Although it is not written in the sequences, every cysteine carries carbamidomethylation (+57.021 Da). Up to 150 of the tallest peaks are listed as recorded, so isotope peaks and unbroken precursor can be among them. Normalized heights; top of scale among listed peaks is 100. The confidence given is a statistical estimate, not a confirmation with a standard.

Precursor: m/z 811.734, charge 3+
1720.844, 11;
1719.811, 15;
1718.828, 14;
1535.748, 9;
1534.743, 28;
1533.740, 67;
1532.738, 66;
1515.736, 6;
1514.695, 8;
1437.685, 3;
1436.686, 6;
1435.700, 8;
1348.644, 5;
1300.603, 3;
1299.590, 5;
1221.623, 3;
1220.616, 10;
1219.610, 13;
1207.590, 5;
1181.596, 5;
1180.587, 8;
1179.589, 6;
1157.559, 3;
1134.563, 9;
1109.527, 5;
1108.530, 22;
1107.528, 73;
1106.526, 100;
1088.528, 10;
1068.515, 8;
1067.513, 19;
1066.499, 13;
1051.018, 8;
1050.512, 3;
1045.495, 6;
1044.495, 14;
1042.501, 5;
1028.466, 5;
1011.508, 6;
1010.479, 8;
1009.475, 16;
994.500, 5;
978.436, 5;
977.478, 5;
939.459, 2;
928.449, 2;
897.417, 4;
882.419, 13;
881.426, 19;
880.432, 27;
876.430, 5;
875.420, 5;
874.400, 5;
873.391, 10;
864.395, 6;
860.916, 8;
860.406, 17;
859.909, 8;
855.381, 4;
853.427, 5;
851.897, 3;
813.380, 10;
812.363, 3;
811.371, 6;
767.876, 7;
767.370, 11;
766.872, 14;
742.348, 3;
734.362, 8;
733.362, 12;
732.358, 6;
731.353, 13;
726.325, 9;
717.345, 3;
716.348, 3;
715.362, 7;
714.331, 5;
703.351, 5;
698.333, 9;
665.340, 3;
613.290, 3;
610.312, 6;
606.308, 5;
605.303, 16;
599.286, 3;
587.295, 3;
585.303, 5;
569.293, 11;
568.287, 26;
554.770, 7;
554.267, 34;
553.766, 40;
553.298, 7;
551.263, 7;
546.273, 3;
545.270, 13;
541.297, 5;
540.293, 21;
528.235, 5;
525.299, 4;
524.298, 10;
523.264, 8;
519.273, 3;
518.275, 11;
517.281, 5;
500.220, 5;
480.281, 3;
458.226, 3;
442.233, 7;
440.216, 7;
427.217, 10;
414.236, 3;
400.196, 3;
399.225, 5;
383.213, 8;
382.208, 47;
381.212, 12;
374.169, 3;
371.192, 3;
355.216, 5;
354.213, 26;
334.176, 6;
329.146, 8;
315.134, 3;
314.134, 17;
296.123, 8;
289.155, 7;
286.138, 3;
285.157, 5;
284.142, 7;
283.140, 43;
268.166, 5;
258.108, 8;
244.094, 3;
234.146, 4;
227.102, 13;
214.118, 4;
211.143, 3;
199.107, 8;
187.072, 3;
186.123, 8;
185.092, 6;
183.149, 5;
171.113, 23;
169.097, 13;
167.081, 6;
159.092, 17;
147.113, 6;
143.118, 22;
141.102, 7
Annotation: 147.113 [y1 +K], 234.146 [y2 +S], 381.212 [y3 +F], 518.275 [y4 +H], 605.303 [y5 +S], 733.362 [y6 +Q], 880.432 [y7 +F], 1009.475 [y8 +E], 1106.526 [y9 +P], 553.766 [y9^2+], 1219.610 [y10 +L], 610.312 [y10^2+], 1348.644 [y11 +E], 1435.700 [y12 +S], 1532.738 [y13 +P], 766.872 [y13^2+], 1718.828 [y14 +W], 859.909 [y14^2+], 1050.512 [y18^2+], 171.113 [b2 +AV], 334.176 [b3 +Y], 587.295 [y5-18], 1088.528 [y9-18], 599.286 [b6-17], 143.118 [a2], 141.102 [internal PA-28], 167.081 [internal PS-18], 169.097 [internal PA], 183.149 [internal LP-28], 185.092 [internal PS], 186.123 [internal NV-28], 199.107 [internal PE-28], 211.143 [internal LP], 214.118 [internal NV], 227.102 [internal PE], 283.140 [internal PAN], 285.157 [internal ANV], 296.123 [internal PSE-18], 314.134 [internal PSE], 374.169 [internal PEF], 382.208 [internal PANV], 400.196 [internal NVW], 427.217 [internal PSEL], 568.287 [internal PANVW], 665.340 [internal PANVWP], 726.325 [internal PEFQSH], 159.092 [imm. W], 284.142 [internal PAN iso1], 315.134 [internal PSE iso1], 383.213 [internal PANV iso1], 554.267 [y9^2+ iso1], 554.770 [y9^2+ iso2], 569.293 [internal PANVW iso1], 606.308 [y5 iso1], 734.362 [y6 iso1], 767.370 [y13^2+ iso1], 767.876 [y13^2+ iso2], 1010.479 [y8 iso1], 1107.528 [y9 iso1], 1108.530 [y9 iso2], 1109.527 [y9 iso3], 1220.616 [y10 iso1], 1221.623 [y10 iso2], 1533.740 [y13 iso1], 1534.743 [y13 iso2], 1535.748 [y13 iso3]
Ranked matches:
  AVYPANVWPSELPEFQSHFSK (very high, 99%)
Modifications: none
Cleavages seen: 16 of 20
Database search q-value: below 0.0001
Taxon: Bdellovibrio bacteriovorus
Observed mass: 2432.180 Da
Probably co-isolated: AADALIGAIDDDGYIK [z=2] - 258.108 [b3], 329.146 [b4], 442.233 [b5], 480.281 [y4], 1066.499 [y10], 1179.589 [y11]

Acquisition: Conditions of this sample: organism: Bdellovibrio bacteriovorus; material: cells; extract: whole cell extract; method: Q Exactive, HCD, 120 min gradient. The protease used was trypsin. Fragment ions were generated by HCD.